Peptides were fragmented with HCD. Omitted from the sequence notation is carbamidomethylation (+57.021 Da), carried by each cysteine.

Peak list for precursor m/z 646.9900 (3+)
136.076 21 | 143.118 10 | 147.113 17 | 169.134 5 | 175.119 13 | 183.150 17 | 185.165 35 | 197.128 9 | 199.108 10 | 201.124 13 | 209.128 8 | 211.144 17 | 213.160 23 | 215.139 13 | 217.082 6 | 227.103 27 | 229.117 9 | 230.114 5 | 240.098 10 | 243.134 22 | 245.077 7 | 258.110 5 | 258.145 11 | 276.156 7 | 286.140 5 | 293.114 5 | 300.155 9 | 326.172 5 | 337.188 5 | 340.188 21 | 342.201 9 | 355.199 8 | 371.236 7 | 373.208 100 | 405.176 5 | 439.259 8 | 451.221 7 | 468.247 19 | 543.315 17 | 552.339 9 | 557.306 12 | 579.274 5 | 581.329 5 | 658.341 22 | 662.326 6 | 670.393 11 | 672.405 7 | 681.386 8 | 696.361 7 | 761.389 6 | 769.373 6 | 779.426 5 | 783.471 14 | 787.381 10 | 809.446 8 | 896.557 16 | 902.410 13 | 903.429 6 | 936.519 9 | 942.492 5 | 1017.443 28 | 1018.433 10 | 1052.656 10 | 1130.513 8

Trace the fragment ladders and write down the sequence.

Converting the precursor at m/z 646.9900 (3+) to neutral mass gives 1937.948 Da.

y ions in order from the C-terminus, measured from water plus a proton (19.018):
y1 147.113: +128.095 = K
y2 276.156: +129.043 = E
y3 373.208: +97.052 = P
y5 543.315: +170.107 = a gap consistent with A + V, or G + L/I
y6 658.341: +115.026 = D
y7 787.381: +129.040 = E
y8 902.410: +115.029 = D
y9 1017.443: +115.033 = D
y10 1130.513: +113.070 = L/I
MH+ minus the last y ion: 808.44 = a stretch that the mass alone does not identify

In the b series, reading runs from the N-terminus and begins at a proton (1.007):
b2 213.160: +212.153 = a gap consistent with L/I + V
b3 342.201: +129.041 = E
b4 439.259: +97.058 = P
b5 552.339: +113.080 = L/I
b6 681.386: +129.047 = E
b7 809.446: +128.060 = Q

Sequence with mass gaps: <gap 212.153>EPLEQLDDED<gap 170.107>PEK. L stands for leucine or isoleucine, which have the same mass.

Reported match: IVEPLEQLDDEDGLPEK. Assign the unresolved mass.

Gap 212.153 -> IV (212.152)
Gap 170.107 -> GL (170.106)
Peptide mass: 1937.947 Da (calculated).

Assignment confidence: confident
Explained peaks: 147.11 (y1+); 183.15 (int PL-CO); 185.17 (a2+); 199.11 (int EP-CO); 201.12 (int VE-CO); 211.14 (int PL); 213.16 (b2+); 215.14 (int LE-CO); 217.08 (int DE-CO); 227.10 (int EP); 229.12 (int VE); 230.11 (int EQ-CO); 240.10 (int EQ-H2O); 243.13 (int LE); 245.08 (int DE); 258.11 (int EQ); 258.15 (y2-H2O+); 276.16 (y2+); 286.14 (int DGL); 326.17 (int VEP); 340.19 (int EPL); 342.20 (b3+); 355.20 (y3-H2O+); 373.21 (y3+); 439.26 (b4+); 468.25 (int PLEQ); 543.32 (y5+); 552.34 (b5+); 581.33 (int PLEQL); 658.34 (y6+); 681.39 (b6+); 696.36 (int PLEQLD); 769.37 (y7-H2O+); 787.38 (y7+); 809.45 (b7+); 902.41 (y8+); 1017.44 (y9+); 1130.51 (y10+)